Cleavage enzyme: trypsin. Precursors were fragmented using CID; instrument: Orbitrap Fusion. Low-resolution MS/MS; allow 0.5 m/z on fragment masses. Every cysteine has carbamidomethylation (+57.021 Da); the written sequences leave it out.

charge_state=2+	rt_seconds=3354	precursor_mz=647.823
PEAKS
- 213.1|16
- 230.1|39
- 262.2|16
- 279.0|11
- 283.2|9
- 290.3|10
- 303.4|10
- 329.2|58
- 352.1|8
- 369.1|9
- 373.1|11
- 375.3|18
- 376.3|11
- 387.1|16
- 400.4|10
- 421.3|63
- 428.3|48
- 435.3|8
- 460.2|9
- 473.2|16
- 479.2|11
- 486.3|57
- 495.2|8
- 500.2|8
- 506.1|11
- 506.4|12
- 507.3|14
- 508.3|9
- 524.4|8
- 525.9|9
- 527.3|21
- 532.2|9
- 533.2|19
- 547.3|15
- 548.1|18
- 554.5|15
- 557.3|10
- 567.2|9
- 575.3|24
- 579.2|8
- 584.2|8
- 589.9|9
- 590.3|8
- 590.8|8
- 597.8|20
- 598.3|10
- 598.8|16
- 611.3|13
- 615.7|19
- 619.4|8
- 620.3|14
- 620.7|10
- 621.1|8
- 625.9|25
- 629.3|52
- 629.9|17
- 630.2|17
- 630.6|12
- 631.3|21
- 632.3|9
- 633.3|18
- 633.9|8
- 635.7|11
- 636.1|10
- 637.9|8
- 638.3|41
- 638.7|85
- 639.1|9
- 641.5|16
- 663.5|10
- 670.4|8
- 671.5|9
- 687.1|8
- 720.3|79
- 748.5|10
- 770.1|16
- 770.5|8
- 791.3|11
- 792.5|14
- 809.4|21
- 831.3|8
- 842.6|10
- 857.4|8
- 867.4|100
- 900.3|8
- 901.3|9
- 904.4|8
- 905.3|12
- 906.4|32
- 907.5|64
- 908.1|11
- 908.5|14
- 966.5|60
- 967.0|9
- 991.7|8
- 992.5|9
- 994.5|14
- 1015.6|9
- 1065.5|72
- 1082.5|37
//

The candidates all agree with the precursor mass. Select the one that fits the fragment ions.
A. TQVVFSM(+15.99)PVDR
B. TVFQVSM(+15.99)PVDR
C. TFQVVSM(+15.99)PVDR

Option A, TQVVFSM(+15.99)PVDR.

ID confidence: 99%
Ions assigned:
290.3 y2+
486.3 y4+
633.3 y5+
720.3 y6+
867.4 y7+
966.5 y8+
1065.5 y9+
230.1 b2+
329.2 b3+
428.3 b4+
575.3 b5+
809.4 b7+
906.4 b8+
524.4 y9-H2O++
213.1 b2-NH3+
638.7 precursor-H2O++